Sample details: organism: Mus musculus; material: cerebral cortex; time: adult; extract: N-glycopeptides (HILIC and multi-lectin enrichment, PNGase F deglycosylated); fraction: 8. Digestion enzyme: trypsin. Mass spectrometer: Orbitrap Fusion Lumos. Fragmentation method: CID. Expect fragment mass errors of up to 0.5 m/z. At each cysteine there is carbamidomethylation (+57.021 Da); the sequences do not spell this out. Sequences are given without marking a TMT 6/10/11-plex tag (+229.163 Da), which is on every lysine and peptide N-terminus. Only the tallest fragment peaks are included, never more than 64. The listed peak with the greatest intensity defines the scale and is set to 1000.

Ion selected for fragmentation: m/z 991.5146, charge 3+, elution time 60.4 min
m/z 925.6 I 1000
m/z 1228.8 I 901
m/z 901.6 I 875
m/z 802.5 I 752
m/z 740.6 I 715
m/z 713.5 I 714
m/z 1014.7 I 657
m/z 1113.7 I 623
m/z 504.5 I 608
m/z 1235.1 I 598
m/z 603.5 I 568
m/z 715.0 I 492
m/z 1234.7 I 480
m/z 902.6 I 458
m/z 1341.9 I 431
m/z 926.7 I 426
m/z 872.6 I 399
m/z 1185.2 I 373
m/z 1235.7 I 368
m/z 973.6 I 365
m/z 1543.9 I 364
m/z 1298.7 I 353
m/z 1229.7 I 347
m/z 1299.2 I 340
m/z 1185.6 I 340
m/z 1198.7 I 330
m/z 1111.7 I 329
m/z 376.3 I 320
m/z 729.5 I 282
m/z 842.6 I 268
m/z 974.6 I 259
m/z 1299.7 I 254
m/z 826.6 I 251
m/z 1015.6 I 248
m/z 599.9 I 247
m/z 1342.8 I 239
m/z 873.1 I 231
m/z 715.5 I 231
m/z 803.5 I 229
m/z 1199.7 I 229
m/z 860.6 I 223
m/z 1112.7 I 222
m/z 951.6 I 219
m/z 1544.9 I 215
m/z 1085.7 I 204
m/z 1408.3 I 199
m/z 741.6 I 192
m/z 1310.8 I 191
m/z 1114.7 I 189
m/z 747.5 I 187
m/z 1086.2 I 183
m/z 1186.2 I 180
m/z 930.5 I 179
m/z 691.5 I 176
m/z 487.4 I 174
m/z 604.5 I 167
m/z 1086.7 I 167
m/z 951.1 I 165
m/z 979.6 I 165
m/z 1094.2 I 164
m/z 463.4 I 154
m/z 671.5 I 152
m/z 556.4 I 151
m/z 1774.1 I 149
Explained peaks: {"y1 +K": 376.3, "y2 +Q": 504.5, "y3 +V": 603.5, "y4 +H": 740.6, "y6 +GQ": 925.6, "y6++": 463.4, "y7 +W": 1111.7, "y8 +S": 1198.7, "y8++": 599.9, "y13++": 872.6, "y15++ +VN[Deamidated]": 979.6, "y16+++ +I": 691.5, "y17++ +V": 1085.7, "b5": 802.5, "b6 +V": 901.6, "b7 +I": 1014.7, "b8 +V": 1113.7, "b9 +N[Deamidated]": 1228.8, "b10 +I": 1341.9, "b10++": 671.5, "b11++ +S": 715.0, "b14 +DTE": 1774.1, "b19++": 1185.2, "b20++ +V": 1234.7, "b21++ +Q": 1298.7, "y2-NH3": 487.4, "y9-NH3": 1310.8, "b3-H2O or y7++": 556.4, "y11 or b12": 1543.9, "y3 13C": 604.5, "y4 13C": 741.6, "b5 13C": 803.5, "b6 13C": 902.6, "y6 13C": 926.7, "b7 13C": 1015.6, "y7 13C": 1112.7, "b8 13C": 1114.7, "b9 13C": 1229.7, "b10 13C": 1342.8}
Hits: {"TENLDVIVN[Deamidated]ISDTESWGQHVQK as its M+1 isotope": 0.90}
PTMs: deamidation on N9 | Molecular formula: C124[13C]8H209N31[15N]2O44 | Theoretical neutral mass: 2970.5340 Da | Bond coverage: 14 of 21 | Observed mass: 2971.522 Da (M+1 peak)